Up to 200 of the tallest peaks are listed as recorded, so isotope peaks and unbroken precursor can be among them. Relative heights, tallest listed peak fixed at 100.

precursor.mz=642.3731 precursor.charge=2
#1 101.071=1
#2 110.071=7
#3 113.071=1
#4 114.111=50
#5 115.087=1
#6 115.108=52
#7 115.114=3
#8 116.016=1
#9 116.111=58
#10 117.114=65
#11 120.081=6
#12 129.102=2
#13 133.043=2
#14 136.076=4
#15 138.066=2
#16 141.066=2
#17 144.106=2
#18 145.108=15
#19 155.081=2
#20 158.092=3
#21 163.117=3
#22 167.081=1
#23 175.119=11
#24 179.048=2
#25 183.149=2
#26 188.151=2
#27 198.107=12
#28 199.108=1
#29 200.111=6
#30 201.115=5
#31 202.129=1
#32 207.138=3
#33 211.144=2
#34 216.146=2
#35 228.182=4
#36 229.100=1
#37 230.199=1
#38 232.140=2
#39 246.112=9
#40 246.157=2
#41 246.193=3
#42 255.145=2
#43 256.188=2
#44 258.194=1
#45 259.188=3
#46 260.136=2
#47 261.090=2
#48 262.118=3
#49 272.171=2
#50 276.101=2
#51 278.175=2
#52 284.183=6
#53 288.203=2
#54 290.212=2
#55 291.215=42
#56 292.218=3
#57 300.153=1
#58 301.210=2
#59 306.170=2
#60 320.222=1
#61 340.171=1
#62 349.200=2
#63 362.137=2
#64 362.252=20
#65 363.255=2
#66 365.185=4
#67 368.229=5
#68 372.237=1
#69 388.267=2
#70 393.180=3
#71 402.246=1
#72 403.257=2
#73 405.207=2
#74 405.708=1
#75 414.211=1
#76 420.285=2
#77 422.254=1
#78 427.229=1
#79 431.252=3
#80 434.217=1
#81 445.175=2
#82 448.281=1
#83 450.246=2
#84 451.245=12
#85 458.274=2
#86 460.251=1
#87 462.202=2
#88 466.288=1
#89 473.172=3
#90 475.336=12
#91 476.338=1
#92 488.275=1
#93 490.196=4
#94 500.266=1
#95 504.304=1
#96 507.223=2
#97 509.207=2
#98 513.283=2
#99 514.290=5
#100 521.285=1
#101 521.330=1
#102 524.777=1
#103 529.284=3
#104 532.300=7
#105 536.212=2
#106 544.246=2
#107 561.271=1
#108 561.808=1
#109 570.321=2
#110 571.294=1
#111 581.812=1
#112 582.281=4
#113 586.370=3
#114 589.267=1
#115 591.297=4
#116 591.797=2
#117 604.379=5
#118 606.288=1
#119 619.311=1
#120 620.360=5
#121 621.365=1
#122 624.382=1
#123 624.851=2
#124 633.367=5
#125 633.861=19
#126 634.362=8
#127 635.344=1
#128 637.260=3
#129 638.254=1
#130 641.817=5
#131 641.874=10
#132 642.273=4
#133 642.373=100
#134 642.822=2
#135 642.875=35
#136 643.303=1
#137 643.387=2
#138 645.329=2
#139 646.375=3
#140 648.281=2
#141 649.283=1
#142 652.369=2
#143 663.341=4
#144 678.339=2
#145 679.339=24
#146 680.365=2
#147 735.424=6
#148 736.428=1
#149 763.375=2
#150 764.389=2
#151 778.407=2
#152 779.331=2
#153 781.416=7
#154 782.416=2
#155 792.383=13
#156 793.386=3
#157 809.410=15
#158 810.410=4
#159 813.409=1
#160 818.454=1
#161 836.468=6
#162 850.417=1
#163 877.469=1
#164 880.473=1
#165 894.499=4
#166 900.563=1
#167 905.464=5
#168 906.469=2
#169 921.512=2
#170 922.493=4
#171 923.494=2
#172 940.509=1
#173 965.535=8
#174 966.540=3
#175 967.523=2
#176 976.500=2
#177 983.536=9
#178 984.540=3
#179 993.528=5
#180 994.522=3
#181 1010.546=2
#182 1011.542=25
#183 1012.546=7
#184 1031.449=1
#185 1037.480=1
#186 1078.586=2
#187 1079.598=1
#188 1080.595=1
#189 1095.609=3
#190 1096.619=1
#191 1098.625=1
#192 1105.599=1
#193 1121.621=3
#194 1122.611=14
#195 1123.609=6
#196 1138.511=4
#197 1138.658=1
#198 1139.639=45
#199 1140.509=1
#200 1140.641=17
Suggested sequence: [+144.1021]-RFTMELAK[+144.1021] [high]
Modified residues: an iTRAQ 4-plex tag on the N-terminus and an iTRAQ 4-plex tag on K8
Molecular formula: C52[13C]6H98N14[15N]2O14S
Theoretical neutral mass: 1282.7311 Da
Error: +0.4 ppm
Share of listed intensity explained: 58%
Bond coverage: 7 of 7
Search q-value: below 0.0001
Protein's organism: Mus musculus
Residues whose order the peaks leave open: none
Assignments:
642.373 → parent²⁺
117.114 → reporter
116.111 → reporter
115.108 → reporter
114.111 → reporter
291.215 → y1
642.875 → parent²⁺ M+1
362.252 → y2
633.861 → parent-NH3²⁺
809.410 → b5
145.108 → whole tag
792.383 → b5-NH3
475.336 → y3
983.536 → y7
965.535 → a7
634.362 → parent-NH3²⁺ M+1
781.416 → a5
532.300 → b3-NH3
120.081 → F immonium
836.468 → y6
735.424 → y5
993.528 → b7
633.367 → parent-H2O²⁺
604.379 → y4
905.464 → b6-NH3
922.493 → b6
894.499 → a6
663.341 → b4-NH3
810.410 → b5 M+1
793.386 → b5-NH3 M+1
292.218 → y1 M+1
431.252 → b2-NH3
984.540 → y7 M+1
586.370 → y4-H2O
115.114 → reporter
966.540 → a7 M+1
923.494 → b6 M+1
509.207 → internal-FTME
301.210 → b1
363.255 → y2 M+1
680.365 → b4
782.416 → a5 M+1
420.285 → a2
976.500 → b7-NH3
652.369 → a4
405.207 → b5²⁺
362.137 → internal-TME
906.469 → b6-NH3 M+1
476.338 → y3 M+1
818.454 → y6-H2O
448.281 → b2
405.708 → b5²⁺ M+1
736.428 → y5 M+1
521.330 → a3

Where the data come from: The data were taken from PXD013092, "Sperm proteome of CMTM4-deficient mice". The sample originates from Mus musculus. Experimental condition: material: sperm; itraq mix: Cmtm4 knockout and wild type. The protein sample was treated with trypsin for digestion. Acquired on Q Exactive.